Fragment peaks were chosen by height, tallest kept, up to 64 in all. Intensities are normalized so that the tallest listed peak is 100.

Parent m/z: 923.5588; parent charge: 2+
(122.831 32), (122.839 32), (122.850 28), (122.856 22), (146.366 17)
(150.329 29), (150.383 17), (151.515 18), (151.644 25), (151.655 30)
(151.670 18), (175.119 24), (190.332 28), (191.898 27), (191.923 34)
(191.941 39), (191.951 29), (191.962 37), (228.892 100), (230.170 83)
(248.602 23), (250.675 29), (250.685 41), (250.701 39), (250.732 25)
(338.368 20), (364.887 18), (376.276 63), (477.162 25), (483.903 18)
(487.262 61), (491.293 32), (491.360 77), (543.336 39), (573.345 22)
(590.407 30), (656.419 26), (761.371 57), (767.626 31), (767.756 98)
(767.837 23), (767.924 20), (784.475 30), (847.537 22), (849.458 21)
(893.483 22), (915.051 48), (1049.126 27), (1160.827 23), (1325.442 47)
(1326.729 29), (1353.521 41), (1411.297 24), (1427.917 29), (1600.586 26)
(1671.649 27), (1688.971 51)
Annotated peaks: {"y1 +K[TMT6plex]": 376.276, "y3 +LT": 590.407, "y6 +GLS": 847.537, "b3 +[TMT6plex]-ALE": 543.336, "b4 +L": 656.419, "b5 +Q": 784.475, "precursor-NH3 2+": 915.051, "intact tag": 230.170}
Proposed peptide: [TMT6plex]-ALELQSQGLSLTK[TMT6plex]
Chance of being right: 90%
Next best: n/a
Theoretical neutral mass: 1845.0977 Da | Share of listed intensity explained: 17% | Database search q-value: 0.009 | Order not shown by the fragments: A1-E3, S6-Q7, G8-S10, L11-T12

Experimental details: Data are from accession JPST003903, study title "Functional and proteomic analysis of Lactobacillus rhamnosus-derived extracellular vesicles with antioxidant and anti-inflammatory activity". The sample under study is from Lacticaseibacillus rhamnosus. The study compares the proteomes of naturally secreted extracellular vesicles (EVs) and artificially generated cell-derived vesicles (CDVs) from a water kefir isolate of Lactobacillus rhamnosus. The vesicle types were also compared in antioxidant and anti-inflammatory cell assays. Six samples were TMT 6-plex labelled and pooled into one LC-MS/MS run. The sample: strain: BS-Pro-8 (KCTC 15876BP); material: bacterial vesicles (extracellular vesicles and cell-derived vesicles, pooled); method: TMT 6-plex, nano-LC C18, Orbitrap Exploris 480; tmt channels: extracellular vesicles and cell-derived vesicles. The protease used was trypsin. Note that fragmentation was by HCD.